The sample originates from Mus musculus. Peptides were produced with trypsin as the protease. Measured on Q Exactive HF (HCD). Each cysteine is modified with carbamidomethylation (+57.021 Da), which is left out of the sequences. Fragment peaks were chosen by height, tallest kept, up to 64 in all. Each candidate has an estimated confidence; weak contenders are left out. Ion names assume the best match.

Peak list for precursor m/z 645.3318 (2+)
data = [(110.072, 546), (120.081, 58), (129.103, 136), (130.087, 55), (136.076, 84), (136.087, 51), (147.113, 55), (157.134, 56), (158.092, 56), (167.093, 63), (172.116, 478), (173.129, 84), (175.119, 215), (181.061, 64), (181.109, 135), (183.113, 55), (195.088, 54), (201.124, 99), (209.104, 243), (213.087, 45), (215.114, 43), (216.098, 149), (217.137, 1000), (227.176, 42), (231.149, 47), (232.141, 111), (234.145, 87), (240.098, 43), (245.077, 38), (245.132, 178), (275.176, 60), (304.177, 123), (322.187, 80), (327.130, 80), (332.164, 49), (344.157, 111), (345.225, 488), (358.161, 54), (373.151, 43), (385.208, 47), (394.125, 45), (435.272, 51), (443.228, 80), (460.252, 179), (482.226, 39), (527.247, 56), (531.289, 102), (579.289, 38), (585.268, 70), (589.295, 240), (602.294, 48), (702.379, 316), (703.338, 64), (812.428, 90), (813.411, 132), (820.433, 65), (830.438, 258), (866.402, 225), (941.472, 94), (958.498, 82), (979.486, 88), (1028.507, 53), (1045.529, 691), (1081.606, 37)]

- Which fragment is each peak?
  - 175.12: y1
- 232.14: y2
- 345.23: y3
- 460.25: y4
- 589.30: y5
- 702.38: y6
- 830.44: y7
- 958.50: y8
- 1045.53: y9
- 245.13: b2
- 332.16: b3
- 158.09: y1-NH3
- 215.11: y2-NH3
- 443.23: y4-NH3
- 812.43: y7-H2O
- 813.41: y7-NH3
- 941.47: y8-NH3
- 1028.51: y9-NH3
- 217.14: a2
- 173.13: internal IS-CO
- 183.11: internal IS-H2O
- 201.12: internal IS
- 216.10: internal SQ
- 245.08: internal ED
- 344.16: internal SQQ
- 358.16: internal LED

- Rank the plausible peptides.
  1) MISQQLEDLGR | 99%

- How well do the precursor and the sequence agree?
  That is an error of +3.5 ppm, since the calculated m/z is 645.3295.